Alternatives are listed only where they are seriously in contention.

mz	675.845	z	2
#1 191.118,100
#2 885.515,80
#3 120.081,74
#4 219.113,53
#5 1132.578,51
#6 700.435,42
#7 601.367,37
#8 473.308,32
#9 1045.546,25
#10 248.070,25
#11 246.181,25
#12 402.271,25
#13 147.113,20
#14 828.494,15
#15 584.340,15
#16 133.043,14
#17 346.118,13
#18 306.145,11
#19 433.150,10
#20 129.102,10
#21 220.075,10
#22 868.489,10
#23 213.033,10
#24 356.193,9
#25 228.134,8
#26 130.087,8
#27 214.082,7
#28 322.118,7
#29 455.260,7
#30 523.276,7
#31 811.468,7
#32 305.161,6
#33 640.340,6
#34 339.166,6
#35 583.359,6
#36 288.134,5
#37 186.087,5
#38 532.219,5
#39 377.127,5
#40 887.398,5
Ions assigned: 191.118: a2; 885.515: y9; 120.081: F immonium; 219.113: b2; 1132.578: y11; 700.435: y7; 601.367: y6; 473.308: y5; 1045.546: y10; 248.070: int. SC[+57.0215]; 246.181: y2; 402.271: y4; 147.113: y1; 828.494: y8; 584.340: y6-NH3; 133.043: C(cam) immonium; 346.118: int. C[+57.0215]GQ; 306.145: b3; 433.150: int. SC[+57.0215]GQ; 129.102: y1-H2O; 220.075: int. SC[+57.0215]-CO; 868.489: y9-NH3; 356.193: int. QVQ; 228.134: int. QV; 130.087: y1-NH3; 523.276: y10^2; 811.468: y8-NH3; 288.134: b3-H2O; 186.087: int. GQ
Top hit: AFSC[+57.0215]GQVQAGVVK [99%]
Modifications: carbamidomethylation on C4
Elemental formula: C58H95N17O18S
Matched intensity: 92%
Cleavages seen: 10 of 12
Residues the ladder does not order: A1-F2, G10-V11

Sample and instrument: The sample was prepared from Solanum lycopersicum. Stamens ground, lysed in SDT buffer, FASP tryptic digestion, nano-UPLC coupled to Q Exactive Plus orbitrap mass spectrometer. Sample conditions: strain: Micro-Tom; material: stamens from 10 mm floral buds. Peptides were produced with trypsin as the protease.